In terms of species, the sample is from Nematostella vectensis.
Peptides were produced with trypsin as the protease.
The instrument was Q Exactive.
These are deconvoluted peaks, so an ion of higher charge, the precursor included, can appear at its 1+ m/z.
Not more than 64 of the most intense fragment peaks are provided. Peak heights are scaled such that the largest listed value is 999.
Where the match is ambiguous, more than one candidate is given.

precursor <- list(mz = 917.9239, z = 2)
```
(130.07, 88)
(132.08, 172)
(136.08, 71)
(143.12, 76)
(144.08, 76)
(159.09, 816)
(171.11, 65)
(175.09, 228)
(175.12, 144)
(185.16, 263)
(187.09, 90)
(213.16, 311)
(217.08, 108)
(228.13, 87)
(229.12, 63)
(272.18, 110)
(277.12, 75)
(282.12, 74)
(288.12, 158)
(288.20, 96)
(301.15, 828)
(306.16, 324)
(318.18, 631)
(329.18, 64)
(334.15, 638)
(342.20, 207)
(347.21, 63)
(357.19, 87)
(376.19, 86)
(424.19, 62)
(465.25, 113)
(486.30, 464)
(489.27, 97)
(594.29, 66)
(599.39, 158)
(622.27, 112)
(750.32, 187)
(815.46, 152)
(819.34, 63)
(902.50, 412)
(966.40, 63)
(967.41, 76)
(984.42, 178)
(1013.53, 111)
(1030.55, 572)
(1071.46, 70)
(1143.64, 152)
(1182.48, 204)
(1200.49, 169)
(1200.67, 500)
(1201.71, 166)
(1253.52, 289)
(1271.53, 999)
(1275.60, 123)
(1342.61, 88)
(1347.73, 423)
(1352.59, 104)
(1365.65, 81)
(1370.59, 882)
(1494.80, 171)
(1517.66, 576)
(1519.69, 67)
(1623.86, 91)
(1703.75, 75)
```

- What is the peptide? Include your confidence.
  GSHPNEQSFSEAVFWL
Chance of being right: 99%
Also possible: none found

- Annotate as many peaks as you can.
  1271.53 = b12, 1370.59 = b13, 159.09 = imm W, 334.15 = int(FW), 318.18 = y2, 1517.66 = b14, 306.16 = int(FW-CO), 1253.52 = b12-H2O, 1182.48 = b11-H2O, 750.32 = b7, 984.42 = b9, 1200.49 = b11, 288.12 = int(SEA), 465.25 = y3, 622.27 = b6, 217.08 = int(SE), 1352.59 = b13-H2O, 1342.61 = a13, 967.41 = b9-H2O 13C, 143.12 = int(AV-CO), 1703.75 = b15, 282.12 = b3, 1071.46 = b10, 171.11 = int(AV), 819.34 = b8-H2O, 966.40 = b9-H2O

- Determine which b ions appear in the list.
  b3, b6, b7, b9, b10, b11, b12, b13, b14 and b15.

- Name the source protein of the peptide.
  Uncharacterized protein (NEMVEDRAFT_v1g245614, A7SJ78), residues 75 to 90.

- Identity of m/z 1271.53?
  The identity of the m/z 1271.53 peak is b12: the first 12 residues (GSHPNEQSFSEA), charge 1+.